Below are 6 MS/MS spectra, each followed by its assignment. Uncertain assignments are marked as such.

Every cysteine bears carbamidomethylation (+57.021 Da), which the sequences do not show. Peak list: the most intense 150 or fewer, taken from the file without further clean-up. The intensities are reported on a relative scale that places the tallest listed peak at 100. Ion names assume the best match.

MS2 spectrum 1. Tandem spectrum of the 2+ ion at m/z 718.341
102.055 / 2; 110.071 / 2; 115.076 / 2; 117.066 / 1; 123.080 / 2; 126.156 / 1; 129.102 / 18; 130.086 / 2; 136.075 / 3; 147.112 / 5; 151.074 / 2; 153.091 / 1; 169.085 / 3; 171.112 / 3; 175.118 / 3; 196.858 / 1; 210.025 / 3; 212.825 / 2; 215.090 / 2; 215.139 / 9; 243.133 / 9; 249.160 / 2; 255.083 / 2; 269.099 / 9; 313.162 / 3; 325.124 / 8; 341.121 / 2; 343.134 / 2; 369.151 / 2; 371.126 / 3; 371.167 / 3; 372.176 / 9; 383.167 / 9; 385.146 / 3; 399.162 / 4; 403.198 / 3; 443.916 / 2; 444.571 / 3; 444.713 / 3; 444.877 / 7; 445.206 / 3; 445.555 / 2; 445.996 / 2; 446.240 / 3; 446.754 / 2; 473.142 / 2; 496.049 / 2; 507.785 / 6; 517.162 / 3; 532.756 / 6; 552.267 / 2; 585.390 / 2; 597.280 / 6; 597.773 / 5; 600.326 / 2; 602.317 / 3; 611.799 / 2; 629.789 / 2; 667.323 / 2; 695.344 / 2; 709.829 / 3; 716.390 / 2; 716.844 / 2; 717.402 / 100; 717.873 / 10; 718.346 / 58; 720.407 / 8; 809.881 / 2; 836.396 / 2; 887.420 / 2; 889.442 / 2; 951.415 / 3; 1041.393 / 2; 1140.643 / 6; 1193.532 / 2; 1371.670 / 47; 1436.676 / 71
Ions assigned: 102.055 Imm-E, 175.118 y1, 215.139 a2, 243.133 b2, 372.176 b3, 532.756 y9^2+, 597.280 y10^2+, 709.829 parent-17^2+, 836.396 y7, 887.420 y8-64, 951.415 y8, 1193.532 y10
Best candidate: LEELDADKAEM[+15.9949]R
How sure: good, 90%
Next best: none

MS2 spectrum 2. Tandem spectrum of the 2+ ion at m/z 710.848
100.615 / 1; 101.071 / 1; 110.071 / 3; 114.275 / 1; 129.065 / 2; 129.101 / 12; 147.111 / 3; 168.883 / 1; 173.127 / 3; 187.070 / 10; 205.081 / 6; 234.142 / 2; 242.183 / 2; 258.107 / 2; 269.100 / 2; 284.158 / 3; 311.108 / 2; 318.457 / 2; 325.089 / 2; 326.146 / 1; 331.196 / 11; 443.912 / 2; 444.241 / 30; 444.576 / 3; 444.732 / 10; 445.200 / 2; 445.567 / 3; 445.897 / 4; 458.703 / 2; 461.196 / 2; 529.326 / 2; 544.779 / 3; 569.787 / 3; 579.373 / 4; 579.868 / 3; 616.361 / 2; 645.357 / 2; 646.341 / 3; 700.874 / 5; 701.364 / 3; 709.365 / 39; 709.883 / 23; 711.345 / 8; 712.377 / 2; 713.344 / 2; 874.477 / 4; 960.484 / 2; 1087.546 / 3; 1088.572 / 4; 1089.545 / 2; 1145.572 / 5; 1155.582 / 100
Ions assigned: 101.071 Imm-Q, 187.070 y2-18, 205.081 y2, 258.107 y3-18, 284.158 b3-18, 461.196 y5, 529.326 b5, 544.779 b10^2+, 616.361 b6, 960.484 b9, 1145.572 b11
Best candidate: STLKVSSEQQGAEG
How sure: good, 90%
Next best: none
Source protein: rRNA-processing protein UTP23 homolog (Utp23, Q9CX11)
Taxon: Mus musculus

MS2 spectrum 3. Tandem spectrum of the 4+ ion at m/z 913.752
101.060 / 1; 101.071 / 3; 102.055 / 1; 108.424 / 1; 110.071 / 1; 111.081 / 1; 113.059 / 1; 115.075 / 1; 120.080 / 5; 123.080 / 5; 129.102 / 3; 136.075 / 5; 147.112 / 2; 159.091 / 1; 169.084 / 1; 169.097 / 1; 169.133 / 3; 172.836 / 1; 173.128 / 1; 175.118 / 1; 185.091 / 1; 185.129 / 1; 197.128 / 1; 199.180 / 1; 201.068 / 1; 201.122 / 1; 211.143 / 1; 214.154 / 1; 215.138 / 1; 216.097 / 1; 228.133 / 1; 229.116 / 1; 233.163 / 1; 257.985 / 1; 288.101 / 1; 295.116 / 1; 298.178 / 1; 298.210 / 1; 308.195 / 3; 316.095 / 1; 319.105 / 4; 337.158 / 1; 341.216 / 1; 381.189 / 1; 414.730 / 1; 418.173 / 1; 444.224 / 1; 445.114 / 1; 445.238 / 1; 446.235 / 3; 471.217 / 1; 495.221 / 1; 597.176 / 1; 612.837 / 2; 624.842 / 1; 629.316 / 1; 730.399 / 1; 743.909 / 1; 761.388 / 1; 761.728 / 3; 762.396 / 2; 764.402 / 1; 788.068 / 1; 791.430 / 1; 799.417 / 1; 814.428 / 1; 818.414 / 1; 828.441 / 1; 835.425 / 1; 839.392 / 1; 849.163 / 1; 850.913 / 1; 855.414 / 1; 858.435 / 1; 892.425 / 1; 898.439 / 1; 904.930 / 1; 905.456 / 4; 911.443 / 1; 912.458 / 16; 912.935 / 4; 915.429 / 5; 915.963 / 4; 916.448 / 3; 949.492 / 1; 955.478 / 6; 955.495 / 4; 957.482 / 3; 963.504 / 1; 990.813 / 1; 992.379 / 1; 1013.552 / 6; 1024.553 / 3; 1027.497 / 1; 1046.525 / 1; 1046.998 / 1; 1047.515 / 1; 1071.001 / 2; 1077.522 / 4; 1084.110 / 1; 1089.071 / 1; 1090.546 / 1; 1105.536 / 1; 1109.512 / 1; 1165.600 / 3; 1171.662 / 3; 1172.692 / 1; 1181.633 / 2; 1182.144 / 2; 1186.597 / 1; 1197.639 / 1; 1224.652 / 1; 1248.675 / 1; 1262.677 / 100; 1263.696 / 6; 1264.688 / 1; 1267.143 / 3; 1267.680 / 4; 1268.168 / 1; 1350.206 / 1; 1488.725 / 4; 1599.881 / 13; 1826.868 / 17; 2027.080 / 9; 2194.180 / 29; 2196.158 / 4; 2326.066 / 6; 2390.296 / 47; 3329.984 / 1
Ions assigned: 101.071 Imm-Q, 102.055 Imm-E, 120.080 Imm-F, 169.097 internal-PA, 169.133 internal-PV-28, 173.128 internal-SL-28, 175.118 y1, 185.129 internal-LA, 197.128 internal-PV, 201.122 internal-SL, 211.143 internal-IP, 215.138 internal-TL, 216.097 internal-ASG, 228.133 internal-LN, 229.116 internal-LD, 298.178 internal-PLS, 308.195 internal-PPI, 743.909 b14^2+, 791.430 b15-18^2+, 858.435 y7, 955.495 y8, 1013.552 b19^2+, 1089.071 b21-17^2+, 1262.677 y11, 1599.881 b15, 2194.180 b21, 2390.296 b23
Best candidate: KPASGTLDVSLNRFIPLSEPAPVPPIPNEQQLAR
How sure: tentative, 60%
Next best: none

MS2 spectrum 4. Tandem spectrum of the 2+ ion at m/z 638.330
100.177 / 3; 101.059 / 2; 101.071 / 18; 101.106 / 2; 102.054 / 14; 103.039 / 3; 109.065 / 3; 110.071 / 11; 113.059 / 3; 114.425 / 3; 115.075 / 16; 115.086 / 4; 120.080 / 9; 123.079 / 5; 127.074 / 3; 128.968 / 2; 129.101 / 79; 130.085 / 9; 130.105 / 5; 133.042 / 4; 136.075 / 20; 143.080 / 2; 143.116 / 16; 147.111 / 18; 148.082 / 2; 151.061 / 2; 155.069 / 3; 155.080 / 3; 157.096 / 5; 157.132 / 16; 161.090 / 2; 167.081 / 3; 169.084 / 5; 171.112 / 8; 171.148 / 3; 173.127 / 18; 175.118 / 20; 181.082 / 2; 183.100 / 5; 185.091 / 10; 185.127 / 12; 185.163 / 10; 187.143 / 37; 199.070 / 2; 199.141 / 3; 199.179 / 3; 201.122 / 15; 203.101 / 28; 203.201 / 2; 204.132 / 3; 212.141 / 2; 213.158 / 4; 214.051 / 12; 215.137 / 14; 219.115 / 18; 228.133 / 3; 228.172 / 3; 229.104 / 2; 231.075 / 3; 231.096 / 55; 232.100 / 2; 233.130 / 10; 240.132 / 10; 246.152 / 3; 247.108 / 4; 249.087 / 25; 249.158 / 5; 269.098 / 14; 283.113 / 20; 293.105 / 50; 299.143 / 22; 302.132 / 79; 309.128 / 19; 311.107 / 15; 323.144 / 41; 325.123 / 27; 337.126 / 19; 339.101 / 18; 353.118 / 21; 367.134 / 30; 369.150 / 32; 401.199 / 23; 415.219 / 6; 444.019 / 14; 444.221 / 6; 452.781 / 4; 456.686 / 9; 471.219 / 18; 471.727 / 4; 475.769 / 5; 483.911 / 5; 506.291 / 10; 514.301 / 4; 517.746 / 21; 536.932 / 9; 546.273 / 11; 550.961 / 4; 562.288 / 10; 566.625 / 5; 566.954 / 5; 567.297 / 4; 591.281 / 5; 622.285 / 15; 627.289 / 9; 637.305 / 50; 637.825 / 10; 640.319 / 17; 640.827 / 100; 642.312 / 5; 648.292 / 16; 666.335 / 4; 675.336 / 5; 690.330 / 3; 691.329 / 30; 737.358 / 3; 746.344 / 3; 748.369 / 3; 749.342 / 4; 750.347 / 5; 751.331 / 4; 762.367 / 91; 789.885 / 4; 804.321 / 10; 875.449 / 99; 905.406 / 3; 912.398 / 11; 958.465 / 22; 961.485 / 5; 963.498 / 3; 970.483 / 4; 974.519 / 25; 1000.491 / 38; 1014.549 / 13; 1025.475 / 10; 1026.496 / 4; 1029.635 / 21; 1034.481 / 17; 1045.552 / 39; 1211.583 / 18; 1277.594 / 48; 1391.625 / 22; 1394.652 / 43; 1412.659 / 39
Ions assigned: 102.054 Imm-E, 175.118 y1, 203.101 a2, 231.096 b2, 232.100 b2 13C, 246.152 y2, 302.132 b3, 401.199 b4, 562.288 y5, 691.329 y6, 762.367 y7, 875.449 y8, 974.519 y9, 1045.552 y10
Best candidate: TEAVLAENTTAR
How sure: firm, 99%
Next best: none
Source protein: Proliferation marker protein Ki-67 (Mki67, E9PVX6)
Taxon: Mus musculus

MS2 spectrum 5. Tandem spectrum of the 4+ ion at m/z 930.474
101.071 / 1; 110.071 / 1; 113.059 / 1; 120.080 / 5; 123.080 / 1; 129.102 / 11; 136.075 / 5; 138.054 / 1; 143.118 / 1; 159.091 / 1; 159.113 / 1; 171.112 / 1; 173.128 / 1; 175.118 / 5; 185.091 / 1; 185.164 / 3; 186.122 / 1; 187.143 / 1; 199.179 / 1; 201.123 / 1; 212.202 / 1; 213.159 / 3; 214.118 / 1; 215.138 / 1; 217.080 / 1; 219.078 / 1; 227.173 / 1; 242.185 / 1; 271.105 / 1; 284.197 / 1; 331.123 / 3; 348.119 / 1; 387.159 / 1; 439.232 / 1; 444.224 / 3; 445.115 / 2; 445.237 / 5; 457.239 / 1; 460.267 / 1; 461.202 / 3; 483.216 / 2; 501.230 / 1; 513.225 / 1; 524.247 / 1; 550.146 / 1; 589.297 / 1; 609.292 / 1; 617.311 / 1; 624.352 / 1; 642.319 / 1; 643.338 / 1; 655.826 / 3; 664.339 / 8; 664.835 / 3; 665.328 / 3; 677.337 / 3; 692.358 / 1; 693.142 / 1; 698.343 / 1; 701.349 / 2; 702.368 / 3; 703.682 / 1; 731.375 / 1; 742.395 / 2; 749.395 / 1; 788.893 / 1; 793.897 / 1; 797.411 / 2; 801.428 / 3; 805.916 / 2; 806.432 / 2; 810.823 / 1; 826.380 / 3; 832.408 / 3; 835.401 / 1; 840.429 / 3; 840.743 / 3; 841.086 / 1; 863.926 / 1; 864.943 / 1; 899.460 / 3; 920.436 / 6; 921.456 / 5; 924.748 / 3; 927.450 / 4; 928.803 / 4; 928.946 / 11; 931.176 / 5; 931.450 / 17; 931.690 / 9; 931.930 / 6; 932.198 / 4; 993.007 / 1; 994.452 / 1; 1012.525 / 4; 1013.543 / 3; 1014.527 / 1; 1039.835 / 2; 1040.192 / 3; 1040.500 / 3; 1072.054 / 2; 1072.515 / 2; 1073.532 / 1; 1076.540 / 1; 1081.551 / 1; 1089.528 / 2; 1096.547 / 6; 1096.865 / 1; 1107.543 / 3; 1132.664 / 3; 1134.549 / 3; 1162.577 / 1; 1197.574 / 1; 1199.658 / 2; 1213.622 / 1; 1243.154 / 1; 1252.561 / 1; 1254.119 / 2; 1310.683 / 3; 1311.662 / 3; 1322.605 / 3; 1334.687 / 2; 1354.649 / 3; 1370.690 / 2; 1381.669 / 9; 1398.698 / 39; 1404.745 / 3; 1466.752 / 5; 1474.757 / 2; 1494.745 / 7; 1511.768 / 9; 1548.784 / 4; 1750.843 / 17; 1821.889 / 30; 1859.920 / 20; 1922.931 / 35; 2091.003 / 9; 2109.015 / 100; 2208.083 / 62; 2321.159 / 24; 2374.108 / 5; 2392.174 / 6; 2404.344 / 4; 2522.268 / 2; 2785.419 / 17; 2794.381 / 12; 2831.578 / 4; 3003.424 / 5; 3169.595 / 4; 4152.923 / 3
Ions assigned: 101.071 Imm-Q, 136.075 Imm-Y, 143.118 internal-AV-28, 159.091 Imm-W, 171.112 internal-AV, 175.118 y1, 185.164 internal-LV-28, 186.122 internal-NV-28, 213.159 internal-LV, 214.118 internal-NV, 219.078 b2, 242.185 internal-LK, 284.197 internal-ALV, 348.119 b3, 387.159 internal-SNNA, 457.239 b8^2+, 461.202 b4, 589.297 b5, 655.826 b12-17^2+, 664.339 b12^2+, 664.835 b12^2+ 13C, 703.682 y19^3+, 797.411 b15-17^2+, 805.916 b15^2+, 832.408 y15^2+, 1012.525 b9, 1081.551 b10-18, 1199.658 y11, 1213.622 b11, 1334.687 b13-64, 1370.690 a13, 1381.669 b13-17, 1398.698 b13, 1494.745 b14-17, 1511.768 b14, 1548.784 y14, 1750.843 y16, 1821.889 y17, 1859.920 parent^2+, 1922.931 y18, 2091.003 y19-18, 2109.015 y19, 2208.083 y20, 2321.159 y21, 2392.174 y22
Best candidate: AM[+15.9949]ELKPLNVSNNALVWTASDYADGEAKVEQLAVR
How sure: good, 90%
Next best: none
Source protein: E3 SUMO-protein ligase RanBP2 (Ranbp2, Q9ERU9)
Taxon: Mus musculus

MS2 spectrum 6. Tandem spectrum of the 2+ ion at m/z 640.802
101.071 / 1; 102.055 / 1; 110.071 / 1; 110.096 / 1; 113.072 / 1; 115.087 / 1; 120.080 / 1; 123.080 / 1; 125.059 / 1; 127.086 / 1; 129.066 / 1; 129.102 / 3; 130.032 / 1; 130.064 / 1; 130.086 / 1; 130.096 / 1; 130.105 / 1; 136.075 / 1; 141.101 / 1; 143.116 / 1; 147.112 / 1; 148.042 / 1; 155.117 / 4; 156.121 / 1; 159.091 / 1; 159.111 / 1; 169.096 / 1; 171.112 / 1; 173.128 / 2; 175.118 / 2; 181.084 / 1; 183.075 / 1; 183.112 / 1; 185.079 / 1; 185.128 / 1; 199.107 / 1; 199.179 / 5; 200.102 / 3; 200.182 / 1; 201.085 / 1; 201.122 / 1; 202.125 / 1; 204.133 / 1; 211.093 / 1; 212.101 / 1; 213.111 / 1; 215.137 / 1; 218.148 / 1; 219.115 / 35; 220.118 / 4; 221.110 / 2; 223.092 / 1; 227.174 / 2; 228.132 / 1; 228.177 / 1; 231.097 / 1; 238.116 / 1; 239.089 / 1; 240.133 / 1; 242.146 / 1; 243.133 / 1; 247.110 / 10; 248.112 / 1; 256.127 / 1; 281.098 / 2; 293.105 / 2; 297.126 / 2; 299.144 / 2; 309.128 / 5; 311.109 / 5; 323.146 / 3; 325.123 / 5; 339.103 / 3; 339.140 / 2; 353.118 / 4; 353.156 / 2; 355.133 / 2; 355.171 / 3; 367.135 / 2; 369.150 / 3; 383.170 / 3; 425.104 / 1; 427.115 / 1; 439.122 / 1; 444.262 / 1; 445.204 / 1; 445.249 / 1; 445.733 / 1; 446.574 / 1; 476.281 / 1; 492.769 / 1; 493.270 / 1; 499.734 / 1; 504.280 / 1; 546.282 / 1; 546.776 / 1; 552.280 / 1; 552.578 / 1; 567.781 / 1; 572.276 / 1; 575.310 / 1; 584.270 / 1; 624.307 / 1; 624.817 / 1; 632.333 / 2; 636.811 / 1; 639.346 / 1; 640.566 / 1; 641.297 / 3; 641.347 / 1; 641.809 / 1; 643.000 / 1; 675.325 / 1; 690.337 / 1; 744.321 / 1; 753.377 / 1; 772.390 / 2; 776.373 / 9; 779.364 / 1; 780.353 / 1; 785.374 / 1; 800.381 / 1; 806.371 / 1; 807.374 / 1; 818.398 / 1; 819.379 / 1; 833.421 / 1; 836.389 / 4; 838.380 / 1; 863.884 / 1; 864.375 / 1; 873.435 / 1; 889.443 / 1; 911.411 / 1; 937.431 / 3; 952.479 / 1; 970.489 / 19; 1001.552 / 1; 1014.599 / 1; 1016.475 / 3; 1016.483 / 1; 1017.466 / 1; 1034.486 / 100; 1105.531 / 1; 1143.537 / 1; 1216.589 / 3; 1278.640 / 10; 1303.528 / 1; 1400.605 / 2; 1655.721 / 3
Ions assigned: 101.071 internal-GA-28, 102.055 Imm-E, 129.066 internal-GA, 171.112 internal-PT-28, 173.128 internal-SL-28, 175.118 y1, 183.112 b2-64, 199.107 internal-PT, 201.122 internal-SL, 202.125 internal-SL 13C, 215.137 internal-LE-28, 219.115 a2, 220.118 a2 13C, 238.116 internal-PTG-18, 243.133 internal-LE, 247.110 b2, 248.112 b2 13C, 256.127 internal-PTG, 445.204 b4, 504.280 y4, 575.310 y5, 632.333 y6, 772.390 y8-64, 779.364 y7, 836.389 y8, 873.435 y9-64, 937.431 y9, 970.489 y10-64, 1016.475 y10-18, 1034.486 y10
Best candidate: M[+15.9949]VPTGM[+15.9949]GASLER
How sure: firm, 99%
Next best: none
Source protein: Heterogeneous nuclear ribonucleoprotein M (Hnrnpm, Q9D0E1)
Taxon: Mus musculus

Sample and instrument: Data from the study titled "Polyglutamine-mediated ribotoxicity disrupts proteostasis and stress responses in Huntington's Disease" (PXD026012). Species listed for the study: Homo sapiens and Mus musculus. The proteins underwent trypsin digestion. Where isotope peaks gave a fragment's charge, it was converted to its singly charged m/z.